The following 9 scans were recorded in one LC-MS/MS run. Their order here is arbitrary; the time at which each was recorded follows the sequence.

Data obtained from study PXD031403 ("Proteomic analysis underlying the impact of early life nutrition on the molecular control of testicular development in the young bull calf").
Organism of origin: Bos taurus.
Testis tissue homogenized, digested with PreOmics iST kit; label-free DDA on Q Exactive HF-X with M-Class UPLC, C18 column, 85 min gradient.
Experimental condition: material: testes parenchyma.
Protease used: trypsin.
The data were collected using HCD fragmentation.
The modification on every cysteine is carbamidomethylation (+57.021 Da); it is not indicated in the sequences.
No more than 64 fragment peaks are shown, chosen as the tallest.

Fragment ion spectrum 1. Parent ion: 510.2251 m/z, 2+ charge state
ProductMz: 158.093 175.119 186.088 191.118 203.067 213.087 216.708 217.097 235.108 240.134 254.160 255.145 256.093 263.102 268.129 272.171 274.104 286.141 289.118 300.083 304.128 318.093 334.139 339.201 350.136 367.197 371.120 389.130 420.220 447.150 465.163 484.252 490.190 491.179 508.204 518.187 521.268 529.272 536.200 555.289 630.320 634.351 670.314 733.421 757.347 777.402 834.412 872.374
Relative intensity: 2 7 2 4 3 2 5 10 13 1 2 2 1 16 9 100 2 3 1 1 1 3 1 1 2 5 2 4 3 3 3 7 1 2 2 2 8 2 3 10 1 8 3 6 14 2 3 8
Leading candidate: FDSDAPDPR
Reliability: almost certain
Competing matches: none
Marked peaks: 158.093 (y1-NH3); 175.119 (y1); 203.067 (int. DS); 213.087 (int. PD); 235.108 (a2); 254.160 (y2-H2O); 255.145 (y2-NH3); 256.093 (int. SDA-H2O); 263.102 (b2); 272.171 (y2); 274.104 (int. SDA); 300.083 (int. DSD-H2O); 318.093 (int. DSD); 350.136 (b3); 389.130 (int. DSDA); 447.150 (b4-H2O); 465.163 (b4); 484.252 (y4); 508.204 (a5); 518.187 (b5-H2O); 536.200 (b5); 555.289 (y5); 670.314 (y6); 757.347 (y7); 872.374 (y8)
Eluted at 25.3 min

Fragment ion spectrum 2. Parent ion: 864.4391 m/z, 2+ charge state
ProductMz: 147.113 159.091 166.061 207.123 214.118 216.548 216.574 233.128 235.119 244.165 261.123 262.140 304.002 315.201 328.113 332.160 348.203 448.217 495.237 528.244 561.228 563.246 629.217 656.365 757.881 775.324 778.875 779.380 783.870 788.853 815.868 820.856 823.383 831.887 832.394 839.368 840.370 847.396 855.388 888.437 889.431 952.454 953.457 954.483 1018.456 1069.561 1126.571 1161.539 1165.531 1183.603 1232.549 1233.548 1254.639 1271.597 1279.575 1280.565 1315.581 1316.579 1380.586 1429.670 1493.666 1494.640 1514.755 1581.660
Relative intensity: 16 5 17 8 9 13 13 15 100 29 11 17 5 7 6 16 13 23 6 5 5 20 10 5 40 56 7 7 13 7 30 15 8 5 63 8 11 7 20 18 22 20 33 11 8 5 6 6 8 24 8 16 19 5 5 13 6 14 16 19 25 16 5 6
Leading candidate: VNPYAGGDGLQNNLAPK
Reliability: almost certain
Competing matches: none
Marked peaks: 147.113 (y1); 214.118 (b2); 244.165 (y2); 315.201 (y3); 528.244 (b5-NH3); 656.365 (y6); 757.881 (y15++); 1069.561 (y10); 1126.571 (y11); 1183.603 (y12); 1254.639 (y13); 1514.755 (y15)
Eluted at 52.9 min

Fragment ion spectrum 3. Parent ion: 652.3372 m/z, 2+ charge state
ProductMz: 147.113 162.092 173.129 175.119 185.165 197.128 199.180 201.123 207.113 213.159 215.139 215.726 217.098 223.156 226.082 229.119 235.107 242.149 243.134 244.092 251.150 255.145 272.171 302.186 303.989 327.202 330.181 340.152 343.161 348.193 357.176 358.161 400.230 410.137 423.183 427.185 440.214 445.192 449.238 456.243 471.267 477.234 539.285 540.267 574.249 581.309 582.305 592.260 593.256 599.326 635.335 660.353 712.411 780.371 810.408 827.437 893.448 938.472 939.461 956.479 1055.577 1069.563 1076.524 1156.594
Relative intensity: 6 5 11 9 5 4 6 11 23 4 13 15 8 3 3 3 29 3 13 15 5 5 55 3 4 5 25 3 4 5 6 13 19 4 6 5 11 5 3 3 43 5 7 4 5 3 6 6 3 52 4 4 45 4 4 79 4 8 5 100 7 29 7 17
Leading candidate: FSIEDLQAQPR
Reliability: almost certain
Competing matches: none
Marked peaks: 173.129 (int. SI-CO); 175.119 (y1); 201.123 (int. SI); 207.113 (a2); 215.139 (int. IE-CO); 217.098 (b2-H2O); 229.119 (int. DL); 235.107 (b2); 242.149 (int. LQ); 243.134 (int. IE); 255.145 (y2-NH3); 272.171 (y2); 330.181 (b3-H2O); 340.152 (int. IED-H2O); 348.193 (b3); 357.176 (int. DLQ); 358.161 (int. IED); 400.230 (y3); 445.192 (int. SIED); 449.238 (a4); 471.267 (y4); 477.234 (b4); 574.249 (b5-H2O); 582.305 (y5-NH3); 592.260 (b5); 599.326 (y5); 712.411 (y6); 810.408 (y7-NH3); 827.437 (y7); 938.472 (y8-H2O); 939.461 (y8-NH3); 956.479 (y8); 1069.563 (y9); 1156.594 (y10)
Eluted at 66.1 min

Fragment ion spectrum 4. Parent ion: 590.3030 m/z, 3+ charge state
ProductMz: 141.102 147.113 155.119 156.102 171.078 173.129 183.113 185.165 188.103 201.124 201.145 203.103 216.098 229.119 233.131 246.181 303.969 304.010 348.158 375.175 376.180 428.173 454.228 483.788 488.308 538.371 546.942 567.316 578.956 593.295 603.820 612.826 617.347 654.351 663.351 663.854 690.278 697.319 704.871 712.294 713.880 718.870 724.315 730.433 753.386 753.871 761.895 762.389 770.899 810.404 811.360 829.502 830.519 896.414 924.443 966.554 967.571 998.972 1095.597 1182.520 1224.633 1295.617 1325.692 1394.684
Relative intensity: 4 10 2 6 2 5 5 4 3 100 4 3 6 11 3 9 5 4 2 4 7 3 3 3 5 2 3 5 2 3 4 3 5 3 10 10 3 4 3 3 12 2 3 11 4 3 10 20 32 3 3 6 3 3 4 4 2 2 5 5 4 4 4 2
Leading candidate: DINTTEEHVLEEIVK
Reliability: almost certain
Competing matches: none
Marked peaks: 147.113 (y1); 188.103 (int. NT-CO); 201.124 (a2); 203.103 (int. TT); 216.098 (int. NT); 229.119 (b2); 246.181 (y2); 483.788 (y8++); 488.308 (y4); 603.820 (y10-H2O++); 612.826 (y10++); 617.347 (y5); 654.351 (y11-H2O++); 663.351 (y11++); 663.854 (y11++ 13C); 697.319 (b12-NH3++); 704.871 (y12-H2O++); 713.880 (y12++); 730.433 (y6); 761.895 (y13-H2O++); 762.389 (y13-NH3++); 770.899 (y13++); 829.502 (y7); 966.554 (y8); 1095.597 (y9); 1224.633 (y10); 1325.692 (y11)
Eluted at 91.0 min

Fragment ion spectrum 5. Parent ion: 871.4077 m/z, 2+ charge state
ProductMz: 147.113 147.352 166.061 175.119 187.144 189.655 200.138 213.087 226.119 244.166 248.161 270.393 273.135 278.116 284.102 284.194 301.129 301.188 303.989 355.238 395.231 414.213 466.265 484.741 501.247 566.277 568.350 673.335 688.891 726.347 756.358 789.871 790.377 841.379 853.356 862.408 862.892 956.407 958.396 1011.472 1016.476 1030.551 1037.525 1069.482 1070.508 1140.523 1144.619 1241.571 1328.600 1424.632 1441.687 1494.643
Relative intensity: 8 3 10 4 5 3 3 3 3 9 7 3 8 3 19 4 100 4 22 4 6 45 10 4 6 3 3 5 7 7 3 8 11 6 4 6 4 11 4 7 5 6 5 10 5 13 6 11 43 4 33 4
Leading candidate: YHISTAIDDMEAFTK
Reliability: almost certain
Competing matches: none
Marked peaks: 147.113 (y1); 248.161 (y2); 273.135 (a2); 301.129 (b2); 395.231 (y3); 414.213 (b3); 466.265 (y4); 501.247 (b4); 673.335 (b6); 726.347 (y6); 789.871 (y14++); 790.377 (y14++ 13C); 841.379 (y7); 862.408 (precursor-H2O++); 862.892 (precursor-NH3++); 956.407 (y8); 1016.476 (b9); 1069.482 (y9); 1140.523 (y10); 1241.571 (y11); 1328.600 (y12); 1441.687 (y13); 1494.643 (b13)
Eluted at 80.3 min

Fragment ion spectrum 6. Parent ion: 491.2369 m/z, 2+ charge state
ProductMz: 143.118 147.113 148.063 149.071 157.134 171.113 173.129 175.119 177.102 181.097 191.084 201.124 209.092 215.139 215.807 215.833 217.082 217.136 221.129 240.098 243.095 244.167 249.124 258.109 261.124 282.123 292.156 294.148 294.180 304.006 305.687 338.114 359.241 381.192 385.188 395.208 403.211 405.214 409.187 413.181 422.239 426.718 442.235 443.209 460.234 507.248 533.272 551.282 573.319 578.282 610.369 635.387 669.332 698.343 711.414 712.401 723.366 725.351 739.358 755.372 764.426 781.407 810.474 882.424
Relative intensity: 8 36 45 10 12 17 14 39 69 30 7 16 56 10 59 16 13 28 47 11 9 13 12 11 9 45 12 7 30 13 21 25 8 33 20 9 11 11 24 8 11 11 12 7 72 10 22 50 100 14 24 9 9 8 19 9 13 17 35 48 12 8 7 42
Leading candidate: EPGFEQFK
Reliability: almost certain
Competing matches: none
Marked peaks: 147.113 (y1); 209.092 (b2-H2O); 294.180 (y2); 405.214 (y3-NH3); 413.181 (b4-H2O); 422.239 (y3); 426.718 (y7++); 533.272 (y4-H2O); 551.282 (y4); 755.372 (y6)
Eluted at 46.5 min

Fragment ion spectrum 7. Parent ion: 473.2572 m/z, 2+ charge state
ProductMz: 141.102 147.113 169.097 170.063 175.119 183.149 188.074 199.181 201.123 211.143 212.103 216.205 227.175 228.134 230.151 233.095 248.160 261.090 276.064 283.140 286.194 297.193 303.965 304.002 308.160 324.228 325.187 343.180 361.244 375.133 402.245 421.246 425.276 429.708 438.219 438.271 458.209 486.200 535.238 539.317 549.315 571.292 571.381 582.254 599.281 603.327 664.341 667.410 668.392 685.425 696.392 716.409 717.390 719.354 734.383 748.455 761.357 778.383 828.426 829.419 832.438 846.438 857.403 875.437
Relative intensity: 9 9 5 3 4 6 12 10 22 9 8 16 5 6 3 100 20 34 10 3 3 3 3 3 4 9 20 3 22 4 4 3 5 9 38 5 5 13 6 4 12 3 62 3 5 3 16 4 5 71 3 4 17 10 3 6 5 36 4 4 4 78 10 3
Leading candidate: VEPCVTIK
Reliability: highly likely
Competing matches: none
Marked peaks: 147.113 (y1); 201.123 (a2); 308.160 (b3-H2O); 361.244 (y3); 458.209 (a4); 486.200 (b4); 571.292 (int. PCVTI); 717.390 (y6); 828.426 (y7-H2O); 829.419 (y7-NH3); 846.438 (y7)
Eluted at 40.0 min

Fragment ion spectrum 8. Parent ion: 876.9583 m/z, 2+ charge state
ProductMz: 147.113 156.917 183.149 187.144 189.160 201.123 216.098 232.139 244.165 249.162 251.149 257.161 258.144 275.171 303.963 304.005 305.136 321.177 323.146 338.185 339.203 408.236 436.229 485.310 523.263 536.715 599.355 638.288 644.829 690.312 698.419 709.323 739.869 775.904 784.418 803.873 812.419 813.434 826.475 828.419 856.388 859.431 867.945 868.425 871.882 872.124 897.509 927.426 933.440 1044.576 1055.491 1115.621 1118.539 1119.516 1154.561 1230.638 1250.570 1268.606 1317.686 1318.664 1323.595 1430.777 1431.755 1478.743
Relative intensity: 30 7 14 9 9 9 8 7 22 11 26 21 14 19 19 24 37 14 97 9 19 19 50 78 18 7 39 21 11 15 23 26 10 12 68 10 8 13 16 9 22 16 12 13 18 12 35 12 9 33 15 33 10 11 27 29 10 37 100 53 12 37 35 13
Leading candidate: GQHLSDAFAQVNPLQK
Reliability: almost certain
Competing matches: none
Marked peaks: 147.113 (y1); 201.123 (int. LS); 251.149 (int. HL); 257.161 (y2-H2O); 258.144 (y2-NH3); 275.171 (y2); 305.136 (b3-H2O); 323.146 (b3); 338.185 (int. HLS); 339.203 (int. PLQ); 408.236 (a4); 436.229 (b4); 485.310 (y4); 523.263 (b5); 599.355 (y5); 638.288 (b6); 698.419 (y6); 709.323 (b7); 739.869 (b14++); 775.904 (y14-NH3++); 784.418 (y14++); 826.475 (y7); 856.388 (b8); 867.945 (precursor-H2O++); 868.425 (precursor-NH3++); 897.509 (y8); 927.426 (b9); 1044.576 (y9); 1055.491 (b10); 1115.621 (y10); 1154.561 (b11); 1230.638 (y11); 1250.570 (b12-H2O); 1268.606 (b12); 1317.686 (y12); 1430.777 (y13); 1478.743 (b14)
Eluted at 66.9 min

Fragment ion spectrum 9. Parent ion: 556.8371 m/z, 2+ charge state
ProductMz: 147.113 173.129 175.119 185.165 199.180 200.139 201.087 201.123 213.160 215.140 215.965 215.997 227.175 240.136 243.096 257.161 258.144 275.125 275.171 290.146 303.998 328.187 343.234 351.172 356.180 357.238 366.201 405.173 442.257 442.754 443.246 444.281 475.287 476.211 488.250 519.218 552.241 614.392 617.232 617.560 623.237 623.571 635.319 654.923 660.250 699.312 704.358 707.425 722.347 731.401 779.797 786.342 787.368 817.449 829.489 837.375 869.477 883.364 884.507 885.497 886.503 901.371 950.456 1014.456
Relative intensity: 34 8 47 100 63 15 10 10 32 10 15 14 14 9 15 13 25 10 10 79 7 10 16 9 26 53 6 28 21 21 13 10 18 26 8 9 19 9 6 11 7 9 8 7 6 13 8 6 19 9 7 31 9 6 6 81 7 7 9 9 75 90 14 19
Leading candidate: LIGNTAVTPVK
Reliability: almost certain
Competing matches: none
Marked peaks: 147.113 (y1); 199.180 (a2); 227.175 (b2); 343.234 (y3); 444.281 (y4); 614.392 (y6); 829.489 (y8); 869.477 (y9-NH3); 886.503 (y9)
Likely also present: VLDSFSNGM[Oxidation]K (2+), giving 213.160 (b2); 328.187 (b3); 351.172 (y3); 552.241 (y5); 699.312 (y6); 786.342 (y7); 901.371 (y8); 1014.456 (y9)
Eluted at 43.7 min